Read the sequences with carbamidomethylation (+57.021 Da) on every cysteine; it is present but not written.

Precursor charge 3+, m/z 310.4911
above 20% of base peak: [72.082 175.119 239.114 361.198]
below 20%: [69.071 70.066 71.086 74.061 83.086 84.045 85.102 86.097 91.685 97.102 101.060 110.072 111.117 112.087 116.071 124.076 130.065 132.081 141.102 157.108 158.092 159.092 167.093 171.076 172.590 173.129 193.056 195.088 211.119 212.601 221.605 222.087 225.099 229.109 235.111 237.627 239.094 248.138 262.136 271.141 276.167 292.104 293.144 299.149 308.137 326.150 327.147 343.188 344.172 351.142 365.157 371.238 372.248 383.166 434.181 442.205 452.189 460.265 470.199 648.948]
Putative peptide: THSGSVWR
Assignment confidence: 99%
Also possible: none in contention
PTMs: none | Chemical formula: C40H60N14O12 | Calculated mass: 928.4515 Da | Backbone bonds with an ion: 6 of 7 | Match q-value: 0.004 | Source protein: Nucleoporin SEH1 (SEH1L, Q96EE3) | Position in protein: 55-62 | Neutral mass: 928.451 Da | Order not fixed by the main ion series: T1-H2
Annotated peaks: {"175.119": "y1 +R", "361.198": "y2 +W", "460.265": "y3 +V", "239.114": "b2 +TH", "326.150": "b3 +S", "383.166": "b4 +G", "470.199": "b5 +S", "157.108": "y1-18", "158.092": "y1-17", "343.188": "y2-18", "344.172": "y2-17", "172.590": "y2-17^2", "308.137": "b3-18", "365.157": "b4-18", "452.189": "b5-18", "74.061": "a1", "211.119": "a2", "442.205": "a5", "225.099": "HS internal", "72.082": "imm(V)", "110.072": "imm(H)", "112.087": "imm(R-17)", "159.092": "imm(W)"}

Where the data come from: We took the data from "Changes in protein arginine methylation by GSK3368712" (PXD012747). Origin (species): Homo sapiens. The peptides come from proteins digested with trypsin. Fragmentation type: HCD.